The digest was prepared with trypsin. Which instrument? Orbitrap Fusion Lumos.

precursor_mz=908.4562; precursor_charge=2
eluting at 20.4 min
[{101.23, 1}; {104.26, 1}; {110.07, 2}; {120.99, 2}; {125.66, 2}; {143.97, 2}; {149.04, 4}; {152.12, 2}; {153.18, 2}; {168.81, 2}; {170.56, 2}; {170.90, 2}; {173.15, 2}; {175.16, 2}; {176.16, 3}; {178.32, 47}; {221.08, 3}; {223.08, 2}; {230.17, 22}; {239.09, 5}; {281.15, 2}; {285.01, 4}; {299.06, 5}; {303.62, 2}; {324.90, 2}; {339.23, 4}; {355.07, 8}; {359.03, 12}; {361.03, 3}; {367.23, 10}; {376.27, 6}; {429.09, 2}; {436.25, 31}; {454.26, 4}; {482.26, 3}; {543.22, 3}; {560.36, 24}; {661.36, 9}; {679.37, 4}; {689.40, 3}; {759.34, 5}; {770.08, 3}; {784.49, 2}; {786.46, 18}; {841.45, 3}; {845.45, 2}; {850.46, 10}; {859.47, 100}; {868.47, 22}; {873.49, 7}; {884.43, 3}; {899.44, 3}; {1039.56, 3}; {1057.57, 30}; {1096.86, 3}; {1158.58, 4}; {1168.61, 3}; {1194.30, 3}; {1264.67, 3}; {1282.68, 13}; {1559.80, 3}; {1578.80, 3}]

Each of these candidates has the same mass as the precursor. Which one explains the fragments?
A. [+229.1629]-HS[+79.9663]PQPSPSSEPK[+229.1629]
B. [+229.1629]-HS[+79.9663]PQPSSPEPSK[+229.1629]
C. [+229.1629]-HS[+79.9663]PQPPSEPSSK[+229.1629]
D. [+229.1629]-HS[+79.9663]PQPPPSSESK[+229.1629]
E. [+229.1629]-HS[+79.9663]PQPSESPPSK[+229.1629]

[+229.1629]-HS[+79.9663]PQPSSPEPSK[+229.1629], listed as B.

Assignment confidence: firm
Identified fragments:
- y(1) +K[+229.1629], 376.27
- y(3) +PS, 560.36
- y(4) +E, 689.40
- y(5) +P, 786.46
- y(6) +S, 873.49
- y(8) +PS, 1057.57
- y(10) +PQ, 1282.68
- b(1) +[+229.1629]-H, 367.23
- b(4) +S[+79.9663]PQ, 759.34
- y(8)-H2O, 1039.56
- y(9)-NH3, 1168.61
- y(10)-H2O, 1264.67
- b(2)-H3PO4, 436.25
- b(4)-H3PO4, 661.36
- b(6)-H3PO4, 845.45
- b(9)-H3PO4, 1158.58
- a(1), 339.23
- precursor-H3PO4^2, 859.47
- precursor-H2O^2, 899.44
- imm. H, 110.07
- whole tag, 230.17